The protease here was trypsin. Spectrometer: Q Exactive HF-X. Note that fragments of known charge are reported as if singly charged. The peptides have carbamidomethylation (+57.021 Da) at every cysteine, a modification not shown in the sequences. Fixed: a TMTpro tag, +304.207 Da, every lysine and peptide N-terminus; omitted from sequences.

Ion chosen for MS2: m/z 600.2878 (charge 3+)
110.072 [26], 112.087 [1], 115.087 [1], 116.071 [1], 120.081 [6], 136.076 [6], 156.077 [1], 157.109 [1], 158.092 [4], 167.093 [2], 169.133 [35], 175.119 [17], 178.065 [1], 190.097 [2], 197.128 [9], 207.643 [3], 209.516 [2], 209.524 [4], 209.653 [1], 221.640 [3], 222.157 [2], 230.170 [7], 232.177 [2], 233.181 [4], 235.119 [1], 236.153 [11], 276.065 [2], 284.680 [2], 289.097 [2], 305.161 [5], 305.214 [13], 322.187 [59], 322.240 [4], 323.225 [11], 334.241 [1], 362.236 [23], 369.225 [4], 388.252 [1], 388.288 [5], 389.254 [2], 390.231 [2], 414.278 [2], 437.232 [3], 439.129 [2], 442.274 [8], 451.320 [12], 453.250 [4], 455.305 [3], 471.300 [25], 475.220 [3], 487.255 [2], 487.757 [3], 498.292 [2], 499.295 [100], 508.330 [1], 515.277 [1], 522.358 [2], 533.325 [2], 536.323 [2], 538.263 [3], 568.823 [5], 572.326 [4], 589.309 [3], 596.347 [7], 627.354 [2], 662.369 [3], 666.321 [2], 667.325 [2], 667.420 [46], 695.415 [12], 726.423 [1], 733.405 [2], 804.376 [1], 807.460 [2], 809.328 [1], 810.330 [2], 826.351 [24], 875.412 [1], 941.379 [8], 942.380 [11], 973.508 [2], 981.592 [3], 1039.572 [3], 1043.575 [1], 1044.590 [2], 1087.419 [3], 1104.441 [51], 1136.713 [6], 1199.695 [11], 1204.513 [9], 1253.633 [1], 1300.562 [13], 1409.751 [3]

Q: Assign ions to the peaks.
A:
mz,ion
175.12,y1 +R
322.19,y2 +F
538.26,y4 +TD
666.32,y5 +Q
826.35,y6 +C
941.38,y7 +D
1104.44,y8 +Y
1300.56,y10 +PV
362.24,b1 +G
499.30,b2 +H
596.35,b3 +P
695.42,b4 +V
973.51,b6 +YD
487.26,b6++
157.11,y1-H2O
158.09,y1-NH3
305.16,y2-NH3
809.33,y6-NH3
1087.42,y8-NH3
334.24,a1
471.30,a2
667.42,a4
169.13,int. PV-CO
197.13,int. PV
235.12,int. HP
276.07,int. DC
289.10,int. CQ
439.13,int. YDC
475.22,int. PVYD
110.07,immonium H
112.09,immonium R-NH3
120.08,immonium F
136.08,immonium Y
305.21,intact tag

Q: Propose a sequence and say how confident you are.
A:
* GHPVYDCQTDFR (99%)

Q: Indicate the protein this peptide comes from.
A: Snurportin-1 (SNUPN, A0A9F5IIS7), residues 217 to 228.